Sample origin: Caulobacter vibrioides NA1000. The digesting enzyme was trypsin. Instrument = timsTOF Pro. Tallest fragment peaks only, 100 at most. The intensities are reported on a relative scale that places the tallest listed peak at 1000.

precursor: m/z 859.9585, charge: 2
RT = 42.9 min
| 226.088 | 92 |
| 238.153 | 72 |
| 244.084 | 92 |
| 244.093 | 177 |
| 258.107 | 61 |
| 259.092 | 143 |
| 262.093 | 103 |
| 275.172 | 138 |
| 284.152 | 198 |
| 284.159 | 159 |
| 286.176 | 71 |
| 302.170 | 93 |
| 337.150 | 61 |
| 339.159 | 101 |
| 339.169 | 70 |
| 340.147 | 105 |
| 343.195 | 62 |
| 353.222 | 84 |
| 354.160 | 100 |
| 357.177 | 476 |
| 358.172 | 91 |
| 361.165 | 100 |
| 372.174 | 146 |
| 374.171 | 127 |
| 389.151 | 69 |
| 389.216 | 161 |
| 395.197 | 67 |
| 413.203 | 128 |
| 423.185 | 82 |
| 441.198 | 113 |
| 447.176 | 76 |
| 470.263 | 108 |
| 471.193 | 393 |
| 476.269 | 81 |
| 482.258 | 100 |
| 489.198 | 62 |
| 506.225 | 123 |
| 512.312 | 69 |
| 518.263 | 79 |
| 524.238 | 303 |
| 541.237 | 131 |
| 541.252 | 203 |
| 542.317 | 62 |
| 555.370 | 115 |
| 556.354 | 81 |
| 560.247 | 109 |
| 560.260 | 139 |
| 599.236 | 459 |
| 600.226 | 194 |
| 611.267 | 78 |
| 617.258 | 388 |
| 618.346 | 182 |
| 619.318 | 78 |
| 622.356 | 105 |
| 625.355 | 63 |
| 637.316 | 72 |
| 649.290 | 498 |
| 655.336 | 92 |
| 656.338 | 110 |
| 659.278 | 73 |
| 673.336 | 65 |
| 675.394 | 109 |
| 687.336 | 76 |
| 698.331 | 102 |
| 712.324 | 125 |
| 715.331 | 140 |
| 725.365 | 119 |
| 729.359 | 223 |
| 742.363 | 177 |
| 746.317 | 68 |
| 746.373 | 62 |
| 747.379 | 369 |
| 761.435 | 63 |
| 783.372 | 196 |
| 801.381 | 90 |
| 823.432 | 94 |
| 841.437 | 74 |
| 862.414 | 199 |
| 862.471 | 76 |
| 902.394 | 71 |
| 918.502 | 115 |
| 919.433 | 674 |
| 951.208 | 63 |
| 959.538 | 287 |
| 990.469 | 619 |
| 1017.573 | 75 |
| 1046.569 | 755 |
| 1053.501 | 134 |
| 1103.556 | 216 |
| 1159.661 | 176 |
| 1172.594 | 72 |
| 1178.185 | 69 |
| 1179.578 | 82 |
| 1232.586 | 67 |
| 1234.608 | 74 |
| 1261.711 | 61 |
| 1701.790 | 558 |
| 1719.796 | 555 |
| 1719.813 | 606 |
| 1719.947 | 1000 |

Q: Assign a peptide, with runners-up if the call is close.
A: EELSTLSVLEAAELSK, probability 99%

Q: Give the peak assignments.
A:
259.09	b2
354.16	b3-H2O
372.17	b3
441.20	b4-H2O
476.27	y4
560.26	b5
618.35	y6
655.34	b6-H2O
673.34	b6
742.36	b7-H2O
747.38	y7
841.44	b8-H2O
959.54	y9
1046.57	y10
1159.66	y11
1172.59	b11

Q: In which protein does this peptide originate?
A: Large ribosomal subunit protein bL12 (rplL, B8GZW2), residues 9 to 24.

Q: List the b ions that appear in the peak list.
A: b2, b3, b5, b6 and b11.

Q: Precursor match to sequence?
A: Theoretical m/z 859.9566; mass error +2.3 ppm.